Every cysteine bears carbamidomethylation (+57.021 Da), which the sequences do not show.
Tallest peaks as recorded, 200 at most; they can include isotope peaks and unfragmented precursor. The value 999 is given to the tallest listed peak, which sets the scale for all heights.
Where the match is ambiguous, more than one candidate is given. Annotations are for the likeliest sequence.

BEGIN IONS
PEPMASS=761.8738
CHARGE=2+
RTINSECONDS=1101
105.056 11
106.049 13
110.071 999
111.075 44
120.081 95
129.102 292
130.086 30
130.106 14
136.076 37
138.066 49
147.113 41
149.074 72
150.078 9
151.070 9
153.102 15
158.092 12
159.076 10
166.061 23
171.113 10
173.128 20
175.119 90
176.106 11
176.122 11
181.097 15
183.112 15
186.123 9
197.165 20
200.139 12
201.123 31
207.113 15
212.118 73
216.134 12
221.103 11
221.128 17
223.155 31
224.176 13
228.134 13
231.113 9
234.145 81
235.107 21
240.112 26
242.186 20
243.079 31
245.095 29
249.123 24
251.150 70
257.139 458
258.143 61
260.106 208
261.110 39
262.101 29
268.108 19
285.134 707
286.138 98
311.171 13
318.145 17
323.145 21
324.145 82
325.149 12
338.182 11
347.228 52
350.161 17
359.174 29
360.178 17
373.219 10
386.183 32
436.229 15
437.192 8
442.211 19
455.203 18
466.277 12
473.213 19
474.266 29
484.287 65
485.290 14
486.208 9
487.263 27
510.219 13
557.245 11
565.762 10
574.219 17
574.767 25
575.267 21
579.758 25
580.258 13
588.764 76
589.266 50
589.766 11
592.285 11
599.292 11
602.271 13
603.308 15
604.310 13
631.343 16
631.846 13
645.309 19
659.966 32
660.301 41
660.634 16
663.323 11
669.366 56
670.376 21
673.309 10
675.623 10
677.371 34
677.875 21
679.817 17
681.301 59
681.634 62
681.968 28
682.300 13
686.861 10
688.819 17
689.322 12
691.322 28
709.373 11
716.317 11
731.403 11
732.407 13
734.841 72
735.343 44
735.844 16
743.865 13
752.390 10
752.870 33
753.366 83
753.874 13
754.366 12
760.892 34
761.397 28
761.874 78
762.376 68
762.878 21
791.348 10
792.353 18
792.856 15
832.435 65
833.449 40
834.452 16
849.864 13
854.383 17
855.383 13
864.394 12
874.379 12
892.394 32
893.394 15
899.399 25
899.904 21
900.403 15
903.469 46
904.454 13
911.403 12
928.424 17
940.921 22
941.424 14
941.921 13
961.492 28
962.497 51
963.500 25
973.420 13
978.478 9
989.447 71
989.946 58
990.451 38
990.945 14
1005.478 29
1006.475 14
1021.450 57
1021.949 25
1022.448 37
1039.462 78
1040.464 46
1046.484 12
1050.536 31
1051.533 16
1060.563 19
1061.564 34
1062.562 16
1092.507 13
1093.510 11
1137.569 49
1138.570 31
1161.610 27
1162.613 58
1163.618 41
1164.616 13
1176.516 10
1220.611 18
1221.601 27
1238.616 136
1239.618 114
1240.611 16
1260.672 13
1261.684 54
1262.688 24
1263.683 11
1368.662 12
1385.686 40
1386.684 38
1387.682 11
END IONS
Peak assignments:
147.11  y1
234.15  y2
347.23  y3
484.29  y4
669.37  y6
832.44  y7
903.47  y8
1050.54  y9
1137.57  y10
1238.62  y11
1385.69  y12
285.13  b2
386.18  b3
473.21  b4
691.32  b6
854.38  b7
911.40  b8
1039.46  b9
1176.52  b10
588.76  b10^2
645.31  b11^2
688.82  b12^2
129.10  y1-H2O
130.09  y1-NH3
216.13  y2-H2O
466.28  y4-H2O
1220.61  y11-H2O
1368.66  y12-NH3
455.20  b4-H2O
602.27  b5-H2O
673.31  b6-H2O
1021.45  b9-H2O
579.76  b10-H2O^2
679.82  b12-H2O^2
257.14  a2
663.32  a6
752.87  p-H2O^2
753.37  p-NH3^2
761.87  p^2
173.13  internal LS-CO
183.11  internal LS-H2O
201.12  internal LS
207.11  internal SF-CO
221.13  internal FT-CO
223.16  internal HL-CO
231.11  internal FT-H2O
235.11  internal SF
249.12  internal FT
251.15  internal HL
323.15  internal GQH
338.18  internal HLS
436.23  internal GQHL
486.21  internal YGQH
110.07  imm(H)
120.08  imm(F)
136.08  imm(Y)
111.08  imm(H) 13C
130.11  y1-H2O 13C
258.14  a2 13C
286.14  b2 13C
485.29  y4 13C
580.26  b10-H2O^2 13C
589.27  b10^2 13C
589.77  b10^2 13C2
670.38  y6 13C
689.32  b12^2 13C
753.87  p-NH3^2 13C
762.38  p^2 13C
762.88  p^2 13C2
855.38  b7 13C
1022.45  b9-H2O 13C
1040.46  b9 13C
1051.53  y9 13C
1138.57  y10 13C
1239.62  y11 13C
1240.61  y11 13C2
1386.68  y12 13C
1387.68  y12 13C2
Peptide: HFTSFAYGQHLSK
Confidence in the match: secure, 99%
Chemical formula: C71H99N19O19; Calculated mass: 1521.7365 Da; Share of listed intensity explained: 62%; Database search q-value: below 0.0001; From protein: T-protein (tyrA, B6EGC4); Organism: Aliivibrio salmonicida; Precursor neutral mass: 1521.733 Da; Residues whose order the peaks leave open: none

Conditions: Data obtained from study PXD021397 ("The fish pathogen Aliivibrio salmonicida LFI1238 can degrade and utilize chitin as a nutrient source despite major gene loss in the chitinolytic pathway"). This one is from Aliivibrio salmonicida LFI1238. Sample details: strain: LFI1238; medium: minimal medium with 1% beta-chitin as sole carbon source; time: mid-exponential phase. Protease: trypsin. Tandem mass spectra were obtained on Q Exactive by means of HCD fragmentation.